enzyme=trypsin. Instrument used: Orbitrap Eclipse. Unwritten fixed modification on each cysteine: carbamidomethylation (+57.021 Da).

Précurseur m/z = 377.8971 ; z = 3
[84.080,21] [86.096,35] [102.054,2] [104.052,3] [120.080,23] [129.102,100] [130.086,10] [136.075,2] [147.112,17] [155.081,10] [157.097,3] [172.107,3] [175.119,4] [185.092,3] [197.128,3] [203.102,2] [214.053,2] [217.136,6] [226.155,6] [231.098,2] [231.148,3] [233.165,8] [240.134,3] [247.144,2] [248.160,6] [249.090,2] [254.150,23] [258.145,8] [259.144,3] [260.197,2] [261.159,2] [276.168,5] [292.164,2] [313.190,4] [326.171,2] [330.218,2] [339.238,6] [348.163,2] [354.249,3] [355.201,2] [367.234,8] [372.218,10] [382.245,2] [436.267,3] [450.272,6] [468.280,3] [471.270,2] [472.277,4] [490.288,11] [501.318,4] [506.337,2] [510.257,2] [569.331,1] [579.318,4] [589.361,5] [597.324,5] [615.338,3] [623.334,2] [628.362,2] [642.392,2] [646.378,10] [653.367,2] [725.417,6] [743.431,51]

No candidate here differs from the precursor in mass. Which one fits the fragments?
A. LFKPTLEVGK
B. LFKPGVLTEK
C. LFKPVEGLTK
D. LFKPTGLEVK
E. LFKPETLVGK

Answer: B, LFKPGVLTEK. Per candidate, the matched b and y ions number 6 for A, 9 for B, 7 for C, 6 for D and 7 for E.

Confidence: secure, 99%
Fragment matches: 129.10 = y1-H2O, 743.43 = y7, 86.10 = immonium L/I, 120.08 = immonium F, 254.15 = internal PGV, 84.08 = immonium K-NH3, 147.11 = y1, 490.29 = y4, 372.22 = y7++, 155.08 = internal PG, 130.09 = y1-NH3, 646.38 = y6, 367.23 = internal PGVL, 233.17 = a2, 258.15 = y2-H2O, 725.42 = y7-H2O, 226.16 = internal KP, 589.36 = y5, 597.32 = internal PGVLTE, 472.28 = y4-H2O, 313.19 = b6-NH3++, 436.27 = y8++, 468.28 = internal PGVLT, 157.10 = internal GV, 642.39 = b6, 382.25 = internal KPGV, 203.10 = internal TE-CO, 102.05 = immonium E, 261.16 = b2, 231.10 = internal TE, 628.36 = y6-H2O